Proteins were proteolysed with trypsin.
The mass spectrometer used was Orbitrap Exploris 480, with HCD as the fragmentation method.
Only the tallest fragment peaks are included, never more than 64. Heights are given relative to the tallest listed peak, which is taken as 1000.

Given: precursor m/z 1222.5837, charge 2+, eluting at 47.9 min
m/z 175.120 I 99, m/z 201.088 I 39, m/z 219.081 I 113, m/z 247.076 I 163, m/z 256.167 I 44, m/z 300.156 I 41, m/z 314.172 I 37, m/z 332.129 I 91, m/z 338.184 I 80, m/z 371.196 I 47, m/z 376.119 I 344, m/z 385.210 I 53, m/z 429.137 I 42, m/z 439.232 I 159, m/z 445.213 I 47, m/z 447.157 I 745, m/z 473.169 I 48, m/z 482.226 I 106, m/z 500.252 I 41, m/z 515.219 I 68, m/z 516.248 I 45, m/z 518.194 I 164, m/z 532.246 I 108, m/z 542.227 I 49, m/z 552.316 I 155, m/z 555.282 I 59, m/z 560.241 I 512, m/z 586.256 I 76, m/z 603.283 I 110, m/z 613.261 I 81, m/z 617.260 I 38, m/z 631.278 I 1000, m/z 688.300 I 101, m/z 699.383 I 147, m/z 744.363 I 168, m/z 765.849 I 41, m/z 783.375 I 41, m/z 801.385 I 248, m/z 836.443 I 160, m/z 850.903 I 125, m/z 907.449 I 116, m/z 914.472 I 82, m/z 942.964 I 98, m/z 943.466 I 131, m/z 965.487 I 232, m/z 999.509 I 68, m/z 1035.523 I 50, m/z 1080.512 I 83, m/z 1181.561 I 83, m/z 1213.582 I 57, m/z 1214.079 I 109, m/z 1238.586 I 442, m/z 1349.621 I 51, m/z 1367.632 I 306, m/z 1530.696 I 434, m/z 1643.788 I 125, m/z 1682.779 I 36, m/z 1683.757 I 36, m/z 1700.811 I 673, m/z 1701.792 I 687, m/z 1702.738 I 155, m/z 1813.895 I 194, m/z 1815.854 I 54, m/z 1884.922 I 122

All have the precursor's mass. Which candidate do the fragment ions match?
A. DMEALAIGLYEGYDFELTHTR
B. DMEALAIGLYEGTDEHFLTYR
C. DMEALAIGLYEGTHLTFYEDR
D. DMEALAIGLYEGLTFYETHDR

Chosen: B (DMEALAIGLYEGTDEHFLTYR).

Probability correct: 0.99
Explained peaks:
- 175.120: y1
- 338.184: y2
- 439.232: y3
- 552.316: y4
- 699.383: y5
- 836.443: y6
- 965.487: y7
- 1080.512: y8
- 1181.561: y9
- 1238.586: y10
- 1367.632: y11
- 1530.696: y12
- 765.849: y12^2+
- 1643.788: y13
- 1700.811: y14
- 850.903: y14^2+
- 1813.895: y15
- 907.449: y15^2+
- 1884.922: y16
- 942.964: y16^2+
- 999.509: y17^2+
- 247.076: b2
- 376.119: b3
- 447.157: b4
- 560.241: b5
- 631.278: b6
- 744.363: b7
- 801.385: b8
- 914.472: b9
- 1349.621: y11-H2O
- 1682.779: y14-H2O
- 542.227: b5-H2O
- 783.375: b8-H2O
- 219.081: a2
- 532.246: a5
- 603.283: a6
- 1213.582: precursor-H2O^2+
- 201.088: int EA
- 256.167: int ALA
- 314.172: int EAL
- 332.129: int MEA
- 385.210: int EALA
- 445.213: int MEAL
- 943.466: y16^2+ isotope
- 1214.079: precursor-H2O^2+ isotope